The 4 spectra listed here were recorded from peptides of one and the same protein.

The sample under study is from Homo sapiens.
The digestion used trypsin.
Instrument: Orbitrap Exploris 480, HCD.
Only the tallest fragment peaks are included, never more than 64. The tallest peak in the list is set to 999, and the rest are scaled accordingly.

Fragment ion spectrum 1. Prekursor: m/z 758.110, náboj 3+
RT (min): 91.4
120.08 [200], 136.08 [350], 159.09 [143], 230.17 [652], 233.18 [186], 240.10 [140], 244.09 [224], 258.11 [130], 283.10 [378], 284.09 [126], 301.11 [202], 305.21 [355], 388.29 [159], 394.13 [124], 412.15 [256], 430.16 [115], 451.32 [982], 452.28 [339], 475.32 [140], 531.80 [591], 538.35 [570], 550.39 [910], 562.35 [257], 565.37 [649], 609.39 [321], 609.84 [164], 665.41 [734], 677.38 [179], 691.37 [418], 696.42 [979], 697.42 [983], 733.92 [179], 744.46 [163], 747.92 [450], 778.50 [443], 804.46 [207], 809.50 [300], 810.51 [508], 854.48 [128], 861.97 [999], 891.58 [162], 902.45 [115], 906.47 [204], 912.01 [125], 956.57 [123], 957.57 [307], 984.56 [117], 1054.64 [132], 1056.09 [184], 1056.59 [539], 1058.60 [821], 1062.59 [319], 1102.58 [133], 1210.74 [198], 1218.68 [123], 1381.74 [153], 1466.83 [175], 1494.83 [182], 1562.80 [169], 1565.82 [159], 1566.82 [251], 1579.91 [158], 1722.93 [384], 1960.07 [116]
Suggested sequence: (tmtpro)-FIPREN(deam)GVYLIDVK(tmtpro)
ID confidence: fairly high
Marked peaks:
120.08 [200] = immonium F, 136.08 [350] = immonium Y, 159.09 [143] = unassigned, 230.17 [652] = unassigned, 233.18 [186] = unassigned, 240.10 [140] = unassigned, 244.09 [224] = unassigned, 258.11 [130] = unassigned, 283.10 [378] = unassigned, 284.09 [126] = unassigned, 301.11 [202] = unassigned, 305.21 [355] = whole tag, 388.29 [159] = unassigned, 394.13 [124] = unassigned, 412.15 [256] = unassigned, 430.16 [115] = unassigned, 451.32 [982] = y1, 452.28 [339] = b1, 475.32 [140] = unassigned, 531.80 [591] = b6(2+), 538.35 [570] = unassigned, 550.39 [910] = y2, 562.35 [257] = unassigned, 565.37 [649] = b2, 609.39 [321] = unassigned, 609.84 [164] = b8(2+), 665.41 [734] = y3, 677.38 [179] = unassigned, 691.37 [418] = b9(2+), 696.42 [979] = unassigned, 697.42 [983] = unassigned, 733.92 [179] = unassigned, 744.46 [163] = unassigned, 747.92 [450] = b10(2+), 778.50 [443] = y4, 804.46 [207] = b11(2+), 809.50 [300] = unassigned, 810.51 [508] = unassigned, 854.48 [128] = y12(2+), 861.97 [999] = b12(2+), 891.58 [162] = y5, 902.45 [115] = unassigned, 906.47 [204] = unassigned, 912.01 [125] = unassigned, 956.57 [123] = unassigned, 957.57 [307] = unassigned, 984.56 [117] = unassigned, 1054.64 [132] = y6, 1056.09 [184] = unassigned, 1056.59 [539] = unassigned, 1058.60 [821] = unassigned, 1062.59 [319] = b6, 1102.58 [133] = b7-17, 1210.74 [198] = y8, 1218.68 [123] = b8, 1381.74 [153] = b9, 1466.83 [175] = a10, 1494.83 [182] = b10, 1562.80 [169] = unassigned, 1565.82 [159] = unassigned, 1566.82 [251] = unassigned, 1579.91 [158] = unassigned, 1722.93 [384] = b12, 1960.07 [116] = unassigned

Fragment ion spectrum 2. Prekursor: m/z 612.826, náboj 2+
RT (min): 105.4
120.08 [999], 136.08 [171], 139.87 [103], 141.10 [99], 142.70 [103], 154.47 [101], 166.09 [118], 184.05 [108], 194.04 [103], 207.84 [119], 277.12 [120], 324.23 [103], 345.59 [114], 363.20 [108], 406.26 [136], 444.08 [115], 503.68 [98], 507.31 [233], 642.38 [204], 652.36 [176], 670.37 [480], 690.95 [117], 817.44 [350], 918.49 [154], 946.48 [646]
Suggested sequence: (tmtpro)-TTYFEIF
ID confidence: high
Marked peaks:
120.08 [999] = immonium F, 136.08 [171] = immonium Y, 139.87 [103] = unassigned, 141.10 [99] = unassigned, 142.70 [103] = unassigned, 154.47 [101] = unassigned, 166.09 [118] = y1, 184.05 [108] = unassigned, 194.04 [103] = unassigned, 207.84 [119] = unassigned, 277.12 [120] = int(FE), 324.23 [103] = unassigned, 345.59 [114] = unassigned, 363.20 [108] = unassigned, 406.26 [136] = b1, 444.08 [115] = unassigned, 503.68 [98] = unassigned, 507.31 [233] = b2, 642.38 [204] = a3, 652.36 [176] = b3-18, 670.37 [480] = b3, 690.95 [117] = unassigned, 817.44 [350] = b4, 918.49 [154] = a5, 946.48 [646] = b5

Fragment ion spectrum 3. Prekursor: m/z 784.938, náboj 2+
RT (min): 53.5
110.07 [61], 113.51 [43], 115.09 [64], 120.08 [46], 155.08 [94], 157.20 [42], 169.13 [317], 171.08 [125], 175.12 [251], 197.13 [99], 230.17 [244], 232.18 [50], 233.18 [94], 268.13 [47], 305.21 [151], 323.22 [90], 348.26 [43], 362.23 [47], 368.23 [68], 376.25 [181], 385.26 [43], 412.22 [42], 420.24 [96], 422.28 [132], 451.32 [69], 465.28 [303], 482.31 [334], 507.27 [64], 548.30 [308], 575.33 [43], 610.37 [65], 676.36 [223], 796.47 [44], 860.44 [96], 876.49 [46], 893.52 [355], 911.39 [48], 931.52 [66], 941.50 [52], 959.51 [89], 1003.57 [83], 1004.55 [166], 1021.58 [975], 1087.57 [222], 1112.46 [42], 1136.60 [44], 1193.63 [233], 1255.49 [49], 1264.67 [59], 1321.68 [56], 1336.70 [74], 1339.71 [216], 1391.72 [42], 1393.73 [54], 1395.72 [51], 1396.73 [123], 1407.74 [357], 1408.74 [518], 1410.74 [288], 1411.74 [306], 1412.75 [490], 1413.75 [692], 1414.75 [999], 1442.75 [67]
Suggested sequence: (tmtpro)-AGDQPSVQPPLR
ID confidence: high
Marked peaks:
110.07 [61] = unassigned, 113.51 [43] = unassigned, 115.09 [64] = unassigned, 120.08 [46] = unassigned, 155.08 [94] = unassigned, 157.20 [42] = unassigned, 169.13 [317] = unassigned, 171.08 [125] = unassigned, 175.12 [251] = y1, 197.13 [99] = unassigned, 230.17 [244] = unassigned, 232.18 [50] = unassigned, 233.18 [94] = unassigned, 268.13 [47] = unassigned, 305.21 [151] = whole tag, 323.22 [90] = unassigned, 348.26 [43] = a1, 362.23 [47] = unassigned, 368.23 [68] = y3-17, 376.25 [181] = b1, 385.26 [43] = y3, 412.22 [42] = int(QPSV), 420.24 [96] = unassigned, 422.28 [132] = unassigned, 451.32 [69] = unassigned, 465.28 [303] = y4-17, 482.31 [334] = y4, 507.27 [64] = unassigned, 548.30 [308] = b3, 575.33 [43] = unassigned, 610.37 [65] = y5, 676.36 [223] = b4, 796.47 [44] = y7, 860.44 [96] = b6, 876.49 [46] = y8-17, 893.52 [355] = y8, 911.39 [48] = unassigned, 931.52 [66] = a7, 941.50 [52] = b7-18, 959.51 [89] = b7, 1003.57 [83] = y9-18, 1004.55 [166] = y9-17, 1021.58 [975] = y9, 1087.57 [222] = b8, 1112.46 [42] = unassigned, 1136.60 [44] = y10, 1193.63 [233] = y11, 1255.49 [49] = unassigned, 1264.67 [59] = unassigned, 1321.68 [56] = unassigned, 1336.70 [74] = unassigned, 1339.71 [216] = unassigned, 1391.72 [42] = unassigned, 1393.73 [54] = unassigned, 1395.72 [51] = unassigned, 1396.73 [123] = unassigned, 1407.74 [357] = unassigned, 1408.74 [518] = unassigned, 1410.74 [288] = unassigned, 1411.74 [306] = unassigned, 1412.75 [490] = unassigned, 1413.75 [692] = unassigned, 1414.75 [999] = unassigned, 1442.75 [67] = unassigned

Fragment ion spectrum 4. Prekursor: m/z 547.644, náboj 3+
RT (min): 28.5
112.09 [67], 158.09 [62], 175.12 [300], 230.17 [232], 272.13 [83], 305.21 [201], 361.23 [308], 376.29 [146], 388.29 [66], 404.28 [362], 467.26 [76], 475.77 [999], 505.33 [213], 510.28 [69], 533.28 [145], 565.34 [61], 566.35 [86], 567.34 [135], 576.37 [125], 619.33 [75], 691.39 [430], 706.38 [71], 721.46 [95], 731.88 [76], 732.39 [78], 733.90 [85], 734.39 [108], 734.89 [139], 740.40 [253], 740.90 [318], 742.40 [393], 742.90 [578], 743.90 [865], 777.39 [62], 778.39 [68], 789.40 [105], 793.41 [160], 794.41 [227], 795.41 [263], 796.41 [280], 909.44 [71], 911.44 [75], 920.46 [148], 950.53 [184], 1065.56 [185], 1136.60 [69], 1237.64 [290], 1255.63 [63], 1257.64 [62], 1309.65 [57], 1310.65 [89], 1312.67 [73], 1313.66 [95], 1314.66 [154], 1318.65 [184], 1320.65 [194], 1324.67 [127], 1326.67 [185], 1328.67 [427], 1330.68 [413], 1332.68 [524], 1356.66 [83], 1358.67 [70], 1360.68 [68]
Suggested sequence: (tmtpro)-VTAN(deam)NDK(tmtpro)NR
ID confidence: high
Marked peaks:
112.09 [67] = immonium R-17, 158.09 [62] = y1-17, 175.12 [300] = y1, 230.17 [232] = unassigned, 272.13 [83] = y2-17, 305.21 [201] = whole tag, 361.23 [308] = y3(2+), 376.29 [146] = a1, 388.29 [66] = unassigned, 404.28 [362] = b1, 467.26 [76] = y5-17(2+), 475.77 [999] = y5(2+), 505.33 [213] = b2, 510.28 [69] = unassigned, 533.28 [145] = y6(2+), 565.34 [61] = unassigned, 566.35 [86] = unassigned, 567.34 [135] = unassigned, 576.37 [125] = b3, 619.33 [75] = y8(2+), 691.39 [430] = b4, 706.38 [71] = unassigned, 721.46 [95] = y3, 731.88 [76] = unassigned, 732.39 [78] = unassigned, 733.90 [85] = unassigned, 734.39 [108] = unassigned, 734.89 [139] = unassigned, 740.40 [253] = unassigned, 740.90 [318] = unassigned, 742.40 [393] = unassigned, 742.90 [578] = unassigned, 743.90 [865] = unassigned, 777.39 [62] = unassigned, 778.39 [68] = unassigned, 789.40 [105] = unassigned, 793.41 [160] = unassigned, 794.41 [227] = unassigned, 795.41 [263] = unassigned, 796.41 [280] = unassigned, 909.44 [71] = unassigned, 911.44 [75] = unassigned, 920.46 [148] = b6, 950.53 [184] = y5, 1065.56 [185] = y6, 1136.60 [69] = y7, 1237.64 [290] = y8, 1255.63 [63] = unassigned, 1257.64 [62] = unassigned, 1309.65 [57] = unassigned, 1310.65 [89] = unassigned, 1312.67 [73] = unassigned, 1313.66 [95] = unassigned, 1314.66 [154] = unassigned, 1318.65 [184] = unassigned, 1320.65 [194] = unassigned, 1324.67 [127] = unassigned, 1326.67 [185] = unassigned, 1328.67 [427] = unassigned, 1330.68 [413] = unassigned, 1332.68 [524] = unassigned, 1356.66 [83] = unassigned, 1358.67 [70] = unassigned, 1360.68 [68] = unassigned

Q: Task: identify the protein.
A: Filamin-A (FLNA, P21333).